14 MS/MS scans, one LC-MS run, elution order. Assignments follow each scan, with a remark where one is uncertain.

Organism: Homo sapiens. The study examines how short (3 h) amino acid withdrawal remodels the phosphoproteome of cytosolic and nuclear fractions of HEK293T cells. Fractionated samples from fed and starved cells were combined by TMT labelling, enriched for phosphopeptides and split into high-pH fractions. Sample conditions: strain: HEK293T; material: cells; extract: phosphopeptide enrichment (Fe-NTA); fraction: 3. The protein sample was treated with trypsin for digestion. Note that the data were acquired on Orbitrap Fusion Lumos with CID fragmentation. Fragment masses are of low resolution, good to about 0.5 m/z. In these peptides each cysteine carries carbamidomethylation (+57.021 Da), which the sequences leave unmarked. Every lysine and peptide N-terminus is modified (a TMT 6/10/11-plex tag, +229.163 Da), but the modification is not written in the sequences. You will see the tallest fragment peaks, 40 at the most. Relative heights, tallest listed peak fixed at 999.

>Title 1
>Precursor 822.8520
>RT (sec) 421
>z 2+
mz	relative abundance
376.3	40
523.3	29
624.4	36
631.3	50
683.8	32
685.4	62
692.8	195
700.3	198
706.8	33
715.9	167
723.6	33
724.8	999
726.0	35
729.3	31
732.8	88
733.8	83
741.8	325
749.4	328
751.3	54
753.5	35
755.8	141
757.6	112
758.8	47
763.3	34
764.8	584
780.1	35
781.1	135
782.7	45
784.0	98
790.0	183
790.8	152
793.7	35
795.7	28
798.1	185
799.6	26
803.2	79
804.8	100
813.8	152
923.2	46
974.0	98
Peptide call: SS[Phospho]SASS[Phospho]PEM[Oxidation]K
Confidence: 30%
Competing matches: S[Phospho]SSASS[Phospho]PEM[Oxidation]K (confidence 20%); SSS[Phospho]ASS[Phospho]PEM[Oxidation]K (confidence 20%); SSSAS[Phospho]S[Phospho]PEM[Oxidation]K (confidence 15%)
Protein: Serine/arginine repetitive matrix protein 2 (SRRM2, Q9UQ35)
Precursor neutral mass: 1643.689 Da
Labelled peaks (best match): 376.3 y1 | 523.3 y2 | 624.4 b4-H2O | 631.3 b5-H3PO4 | 729.3 b5 | 749.4 y4 | 813.8 p-H2O++

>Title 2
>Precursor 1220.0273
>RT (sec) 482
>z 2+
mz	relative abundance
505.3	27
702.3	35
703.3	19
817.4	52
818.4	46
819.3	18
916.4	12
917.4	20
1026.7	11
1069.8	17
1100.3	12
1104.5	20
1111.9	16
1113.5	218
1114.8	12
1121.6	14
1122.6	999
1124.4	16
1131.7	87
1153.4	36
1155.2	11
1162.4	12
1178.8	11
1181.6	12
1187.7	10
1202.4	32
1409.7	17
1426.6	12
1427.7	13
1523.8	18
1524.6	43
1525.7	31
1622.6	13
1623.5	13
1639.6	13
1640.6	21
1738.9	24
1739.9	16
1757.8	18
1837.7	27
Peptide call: KDDS[Phospho]HSAEDS[Phospho]EDEK
Confidence: 70%
Competing matches: KDDSHS[Phospho]AEDS[Phospho]EDEK (confidence 20%)
Protein: Nuclear ubiquitous casein and cyclin-dependent kinase substrate 1 (NUCKS1, Q9H1E3)
Precursor neutral mass: 2438.040 Da
Labelled peaks (best match): 505.3 y2 | 702.3 b2 | 703.3 b2 isotope | 817.4 b3 | 1181.6 b7-H3PO4 | 1524.6 y11-H3PO4 | 1525.7 y11-H3PO4 isotope | 1639.6 y12-H3PO4

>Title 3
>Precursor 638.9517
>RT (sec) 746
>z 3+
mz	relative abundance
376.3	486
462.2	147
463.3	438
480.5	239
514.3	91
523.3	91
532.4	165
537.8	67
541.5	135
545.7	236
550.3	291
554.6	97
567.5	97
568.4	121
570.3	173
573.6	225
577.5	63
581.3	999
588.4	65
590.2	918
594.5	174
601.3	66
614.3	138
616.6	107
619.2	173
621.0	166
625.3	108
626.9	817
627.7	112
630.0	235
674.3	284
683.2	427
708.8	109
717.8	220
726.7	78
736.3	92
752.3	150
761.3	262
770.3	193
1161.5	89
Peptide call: DTS[Phospho]PSS[Phospho]GSAVSSSK
Confidence: 30%
Competing matches: DTS[Phospho]PS[Phospho]SGSAVSSSK (confidence 25%); DT[Phospho]S[Phospho]PSSGSAVSSSK (confidence 10%); DTSPS[Phospho]S[Phospho]GSAVSSSK (confidence 10%); anything else (confidence 25%)
Precursor neutral mass: 1913.833 Da
Labelled peaks (best match): 376.3 y1 | 462.2 b7-H3PO4++ | 463.3 y2 | 532.4 y3-H2O | 541.5 b9-H3PO4++ | 545.7 b8-H2O++ | 550.3 y3 | 554.6 b8++ or y10-H3PO4++ | 581.3 b9-H2O++ | 590.2 b9++ | 594.5 y10-H2O++ | 674.3 b11-H2O++ | 683.2 b11++ | 717.8 b12-H2O++ | 736.3 y5 | 761.3 b13-H2O++ | 770.3 b13++

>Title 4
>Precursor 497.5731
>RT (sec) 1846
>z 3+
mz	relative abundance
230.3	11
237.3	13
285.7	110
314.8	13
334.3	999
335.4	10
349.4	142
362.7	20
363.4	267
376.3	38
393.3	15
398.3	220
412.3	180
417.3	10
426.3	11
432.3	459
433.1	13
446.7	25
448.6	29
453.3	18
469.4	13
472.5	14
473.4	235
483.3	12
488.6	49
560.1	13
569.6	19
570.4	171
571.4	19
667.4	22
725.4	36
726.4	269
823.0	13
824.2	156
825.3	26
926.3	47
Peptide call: YS[Phospho]PS[Phospho]PPPK
Confidence: 95%
Competing matches: -
Molecular formula: C57[13C]8H103N11[15N]2O22P2
Monoisotopic mass: 1489.7025 Da
Bond coverage: 5 of 7
Protein: Serine/arginine repetitive matrix protein 1 (SRRM1, Q8IYB3)
Precursor neutral mass: 1489.697 Da
Labelled peaks: 285.7 y3++ | 334.3 y4++ | 363.4 b4-H3PO4++ | 376.3 y1 | 393.3 b1 | 412.3 b5-H3PO4++ | 473.4 y2 | 570.4 y3 | 571.4 y3 isotope | 667.4 y4 | 726.4 b4-H3PO4 | 824.2 b4 | 825.3 b4 isotope

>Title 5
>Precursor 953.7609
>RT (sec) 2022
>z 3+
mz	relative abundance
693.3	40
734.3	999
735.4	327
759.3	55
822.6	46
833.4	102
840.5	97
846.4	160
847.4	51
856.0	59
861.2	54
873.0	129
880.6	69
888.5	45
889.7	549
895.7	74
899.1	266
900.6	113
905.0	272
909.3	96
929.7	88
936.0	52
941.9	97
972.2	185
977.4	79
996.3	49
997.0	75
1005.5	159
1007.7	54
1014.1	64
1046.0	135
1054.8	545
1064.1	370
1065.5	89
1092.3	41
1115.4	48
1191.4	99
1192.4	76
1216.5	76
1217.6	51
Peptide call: SPSEESAPTTS[Phospho]PESVSGSVPSSGSSGR
Confidence: 65%
Competing matches: SPSEESAPTTSPES[Phospho]VSGSVPSSGSSGR (confidence 15%); SPSEESAPTTSPESVS[Phospho]GSVPSSGSSGR (confidence 5%); anything else (confidence 15%)
Protein: UV excision repair protein RAD23 homolog A (RAD23A, P54725)
Precursor neutral mass: 2858.261 Da
Labelled peaks (best match): 734.3 y8 | 735.4 y8 isotope | 759.3 b5 | 833.4 y9 | 846.4 b6 | 847.4 b6 isotope | 873.0 y18++ | 941.9 b16++ | 972.2 y20++ | 977.4 y11 | 1216.5 b10 | 1217.6 b10 isotope

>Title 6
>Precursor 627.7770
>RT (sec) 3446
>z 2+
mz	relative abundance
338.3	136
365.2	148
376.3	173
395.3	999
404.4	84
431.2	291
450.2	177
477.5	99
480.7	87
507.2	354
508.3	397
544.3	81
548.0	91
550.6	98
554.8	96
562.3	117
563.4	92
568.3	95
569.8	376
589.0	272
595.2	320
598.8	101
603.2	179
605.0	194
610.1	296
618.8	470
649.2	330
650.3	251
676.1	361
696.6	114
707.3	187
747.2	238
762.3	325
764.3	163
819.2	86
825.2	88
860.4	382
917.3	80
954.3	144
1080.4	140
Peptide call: AHS[Phospho]CLSDR
Confidence: 90%
Competing matches: -
Molecular formula: C44[13C]4H81N15[15N]O19PS
Monoisotopic mass: 1253.5427 Da
Bond coverage: 2 of 7
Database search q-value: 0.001
Protein: L-amino-acid oxidase (IL4I1, Q96RQ9)
Precursor neutral mass: 1253.539 Da
Labelled peaks: 507.2 b3-H3PO4 | 618.8 p-H2O++ | 747.2 b4-H2O | 860.4 b5-H2O | 954.3 y7 | 1080.4 b7

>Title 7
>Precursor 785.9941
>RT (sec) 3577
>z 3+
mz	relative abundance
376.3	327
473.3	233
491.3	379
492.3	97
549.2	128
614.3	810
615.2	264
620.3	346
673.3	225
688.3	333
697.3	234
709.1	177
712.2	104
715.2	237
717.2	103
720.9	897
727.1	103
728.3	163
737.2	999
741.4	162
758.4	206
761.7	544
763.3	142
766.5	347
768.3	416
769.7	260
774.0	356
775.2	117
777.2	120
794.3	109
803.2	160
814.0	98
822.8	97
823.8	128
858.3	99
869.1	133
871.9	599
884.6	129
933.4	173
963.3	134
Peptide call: VDGIPNDS[Phospho]SDS[Phospho]EMEDK
Confidence: 40%
Competing matches: VDGIPNDSS[Phospho]DS[Phospho]EMEDK (confidence 30%); VDGIPNDS[Phospho]S[Phospho]DSEMEDK (confidence 15%)
Protein: 3'-5' RNA helicase YTHDC2 (YTHDC2, Q9H6S0)
Precursor neutral mass: 2354.960 Da
Labelled peaks (best match): 376.3 y1 | 473.3 a3 or y2-H2O | 491.3 y2 | 492.3 y2 isotope | 614.3 b4 | 615.2 b4 isotope | 620.3 y3 | 709.1 y9++ | 766.5 y10++ | 794.3 b12-H2O++ | 803.2 b12++ | 823.8 y11++ | 869.1 b13++ | 871.9 y12++ | 884.6 b14-H3PO4++ | 933.4 b14++

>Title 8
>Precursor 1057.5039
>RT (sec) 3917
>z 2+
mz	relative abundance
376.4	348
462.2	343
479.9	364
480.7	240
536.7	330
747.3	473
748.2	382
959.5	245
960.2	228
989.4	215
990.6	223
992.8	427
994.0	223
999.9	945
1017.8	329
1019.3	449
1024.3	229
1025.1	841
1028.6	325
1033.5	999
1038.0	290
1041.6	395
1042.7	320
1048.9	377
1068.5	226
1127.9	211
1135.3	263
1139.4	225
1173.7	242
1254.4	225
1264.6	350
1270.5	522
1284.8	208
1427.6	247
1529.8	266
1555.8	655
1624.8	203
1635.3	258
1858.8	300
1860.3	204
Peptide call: YS[Phospho]GAYGASVSDEELK
Confidence: 80%
Competing matches: YSGAYGAS[Phospho]VSDEELK (confidence 5%); anything else (confidence 15%)
Protein: MICOS complex subunit MIC19 (CHCHD3, Q9NX63)
Precursor neutral mass: 2112.993 Da
Labelled peaks (best match): 376.4 y1 | 462.2 b2-H3PO4 | 747.3 y4 | 1048.9 p-H2O++ | 1135.3 y8

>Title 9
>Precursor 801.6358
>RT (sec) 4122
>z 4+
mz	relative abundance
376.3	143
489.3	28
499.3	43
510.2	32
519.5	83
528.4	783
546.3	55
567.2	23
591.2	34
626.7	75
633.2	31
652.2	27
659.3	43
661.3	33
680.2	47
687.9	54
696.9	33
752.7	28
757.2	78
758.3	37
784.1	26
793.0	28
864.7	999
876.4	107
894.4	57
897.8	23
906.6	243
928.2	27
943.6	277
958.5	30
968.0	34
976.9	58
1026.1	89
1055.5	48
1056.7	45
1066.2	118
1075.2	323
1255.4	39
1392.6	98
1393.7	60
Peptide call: T[Phospho]PTPSTPGDTQPNT[Phospho]PAPVPPAEDGIK
Confidence: 45%
Competing matches: TPT[Phospho]PSTPGDTQPNT[Phospho]PAPVPPAEDGIK (confidence 35%); anything else (confidence 20%)
Precursor neutral mass: 3202.514 Da
Labelled peaks (best match): 376.3 y1 | 489.3 y2 | 519.5 y8-H2O++ | 528.4 y8++ | 546.3 y3 | 591.2 b3-H2O | 661.3 y4 | 876.4 b6-H2O | 894.4 b6 | 906.6 y15++ | 958.5 y7 | 968.0 b16-H2O++ | 1026.1 b18-H3PO4++ | 1055.5 y8 | 1066.2 b18-H2O++ | 1075.2 b18++ | 1392.6 b11 | 1393.7 b11 isotope

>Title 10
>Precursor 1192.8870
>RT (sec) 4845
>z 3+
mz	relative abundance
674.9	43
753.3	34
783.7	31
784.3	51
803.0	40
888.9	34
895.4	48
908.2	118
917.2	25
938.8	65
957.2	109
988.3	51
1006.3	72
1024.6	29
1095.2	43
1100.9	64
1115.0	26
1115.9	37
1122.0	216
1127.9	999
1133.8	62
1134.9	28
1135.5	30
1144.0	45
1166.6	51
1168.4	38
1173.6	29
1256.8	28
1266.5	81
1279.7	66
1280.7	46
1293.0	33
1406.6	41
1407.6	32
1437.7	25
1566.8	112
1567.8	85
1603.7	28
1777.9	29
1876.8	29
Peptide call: GHNEGNQSLISAEPIVVS[Phospho]S[Phospho]DEEGPVEHK
Confidence: 90%
Competing matches: -
Molecular formula: C140[13C]8H238N38[15N]2O58P2
Monoisotopic mass: 3575.6588 Da
Bond coverage: 9 of 27
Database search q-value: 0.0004
Protein: Sentrin-specific protease 7 (SENP7, Q9BQF6)
Precursor neutral mass: 3575.639 Da
Labelled peaks: 888.9 b15++ | 895.4 y6 | 938.8 b16++ | 957.2 y15-H3PO4++ or y14++ | 988.3 b17++ | 1006.3 y15++ | 1024.6 y7 | 1100.9 y18-H3PO4++ | 1135.5 y8-H2O | 1166.6 b9 | 1279.7 b10 | 1280.7 b10 isotope | 1293.0 b22-H3PO4++ | 1406.6 y24-H3PO4++ | 1437.7 b12 | 1566.8 b13 | 1567.8 b13 isotope | 1603.7 y12-H3PO4

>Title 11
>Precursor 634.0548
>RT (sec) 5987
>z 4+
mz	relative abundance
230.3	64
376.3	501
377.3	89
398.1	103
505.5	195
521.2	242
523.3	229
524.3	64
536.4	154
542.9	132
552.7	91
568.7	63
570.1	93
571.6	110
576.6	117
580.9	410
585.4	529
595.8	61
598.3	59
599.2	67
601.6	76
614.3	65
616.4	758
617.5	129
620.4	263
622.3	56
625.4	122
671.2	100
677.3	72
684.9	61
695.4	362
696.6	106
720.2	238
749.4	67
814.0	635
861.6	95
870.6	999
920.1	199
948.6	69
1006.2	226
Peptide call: ESHT[Phospho]PVS[Phospho]IQEEIVGDFK
Confidence: 50%
Competing matches: ES[Phospho]HT[Phospho]PVSIQEEIVGDFK (confidence 30%); ES[Phospho]HTPVS[Phospho]IQEEIVGDFK (confidence 20%)
Protein: Nucleosome-remodeling factor subunit BPTF (BPTF, Q12830)
Precursor neutral mass: 2532.190 Da
Labelled peaks (best match): 376.3 y1 | 377.3 y1 isotope | 398.1 y5++ | 505.5 y2-H2O | 523.3 y2 | 524.3 y2 isotope | 620.4 y3-H2O | 677.3 y4-H2O | 684.9 b9++ | 695.4 y4 | 696.6 y4 isotope | 749.4 b10++ | 814.0 b11++ | 861.6 b12-H2O++ or b5 | 870.6 b12++ | 920.1 b13++ | 948.6 b14++ | 1006.2 b15++

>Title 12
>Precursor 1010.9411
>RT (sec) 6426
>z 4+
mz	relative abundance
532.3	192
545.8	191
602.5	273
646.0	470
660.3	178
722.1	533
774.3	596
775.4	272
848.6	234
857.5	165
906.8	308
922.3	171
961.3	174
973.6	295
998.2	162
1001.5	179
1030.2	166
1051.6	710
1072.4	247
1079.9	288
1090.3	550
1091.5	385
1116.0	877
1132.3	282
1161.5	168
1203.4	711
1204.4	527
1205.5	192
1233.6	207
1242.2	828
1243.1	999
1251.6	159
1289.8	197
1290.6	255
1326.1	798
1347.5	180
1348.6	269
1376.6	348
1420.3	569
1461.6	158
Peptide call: TQEDEEEISTS[Phospho]PGVSEFVSDAFDACNLNQEDLR
Confidence: 60%
Competing matches: TQEDEEEISTSPGVSEFVS[Phospho]DAFDACNLNQEDLR (confidence 15%); TQEDEEEISTSPGVS[Phospho]EFVSDAFDACNLNQEDLR (confidence 10%); TQEDEEEIST[Phospho]SPGVSEFVSDAFDACNLNQEDLR (confidence 5%); anything else (confidence 10%)
Protein: Synapse-associated protein 1 (SYAP1, Q96A49)
Precursor neutral mass: 4039.735 Da
Labelled peaks (best match): 532.3 y4 | 545.8 b7++ | 602.5 b8++ | 646.0 b9++ | 660.3 y5 | 774.3 y6 | 775.4 y6 isotope | 961.3 b6 | 1001.5 y8 | 1072.4 b7-H2O or y18++ | 1090.3 b7 | 1091.5 b7 isotope | 1132.3 b19-H3PO4++ | 1161.5 y9 | 1203.4 b8 | 1204.4 b8 isotope | 1242.2 y22++ | 1290.6 b9 | 1347.5 y11 | 1376.6 y24++

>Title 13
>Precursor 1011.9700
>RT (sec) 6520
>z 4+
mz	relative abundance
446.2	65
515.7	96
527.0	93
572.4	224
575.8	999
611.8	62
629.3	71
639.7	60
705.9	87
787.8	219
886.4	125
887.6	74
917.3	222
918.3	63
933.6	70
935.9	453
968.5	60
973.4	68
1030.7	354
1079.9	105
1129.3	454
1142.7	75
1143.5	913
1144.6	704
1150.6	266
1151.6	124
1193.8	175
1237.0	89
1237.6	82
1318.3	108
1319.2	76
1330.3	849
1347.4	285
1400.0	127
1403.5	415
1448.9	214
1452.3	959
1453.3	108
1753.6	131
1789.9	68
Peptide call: EGSLGDELLPLGYSEPEQQEGAS[Phospho]AGAPS[Phospho]PTLELASR
Confidence: 55%
Competing matches: EGSLGDELLPLGYS[Phospho]EPEQQEGASAGAPS[Phospho]PTLELASR (confidence 20%); EGSLGDELLPLGY[Phospho]SEPEQQEGASAGAPS[Phospho]PTLELASR (confidence 5%); anything else (confidence 20%)
Precursor neutral mass: 4043.851 Da
Labelled peaks (best match): 446.2 y4 | 515.7 b8++ | 527.0 y10-H3PO4++ or y9++ | 572.4 b9++ | 575.8 y10++ | 639.7 y12++ | 705.9 b12++ | 886.4 y8 | 887.6 y8 isotope | 917.3 b7 | 918.3 b7 isotope | 1030.7 b8 or y20-H3PO4++ | 1079.9 y20++ | 1143.5 b9 | 1144.6 b9 isotope | 1150.6 y10 | 1151.6 y10 isotope | 1237.0 y23++ | 1318.3 y24++ | 1403.5 y26++ | 1789.9 b15

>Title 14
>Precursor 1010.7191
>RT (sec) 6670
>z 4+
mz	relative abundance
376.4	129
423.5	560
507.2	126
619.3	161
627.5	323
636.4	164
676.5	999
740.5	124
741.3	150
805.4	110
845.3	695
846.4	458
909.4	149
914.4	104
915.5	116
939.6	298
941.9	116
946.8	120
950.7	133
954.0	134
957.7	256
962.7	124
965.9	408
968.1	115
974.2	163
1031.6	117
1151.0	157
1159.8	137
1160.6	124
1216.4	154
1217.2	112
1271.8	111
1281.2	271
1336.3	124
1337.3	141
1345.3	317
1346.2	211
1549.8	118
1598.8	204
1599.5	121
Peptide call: ETINNLDTSS[Phospho]S[Phospho]DFTILQEIEEPSLEPENEK
Confidence: 10%
Competing matches: ETINNLDTS[Phospho]SS[Phospho]DFTILQEIEEPSLEPENEK (confidence 10%); ETINNLDTS[Phospho]S[Phospho]SDFTILQEIEEPSLEPENEK (confidence 5%); ETINNLDTSSS[Phospho]DFTILQEIEEPS[Phospho]LEPENEK (confidence 5%); anything else (confidence 70%)
Precursor neutral mass: 4038.847 Da
Labelled peaks (best match): 376.4 y1 | 423.5 y5++ | 619.3 y3 | 636.4 y9++ | 845.3 y5 | 846.4 y5 isotope | 914.4 b6 | 950.7 y14++ | 965.9 b15-H3PO4++ | 974.2 y6 | 1151.0 b18-H3PO4++ | 1271.8 y9 or b20-H3PO4++ | 1336.3 b21-H3PO4++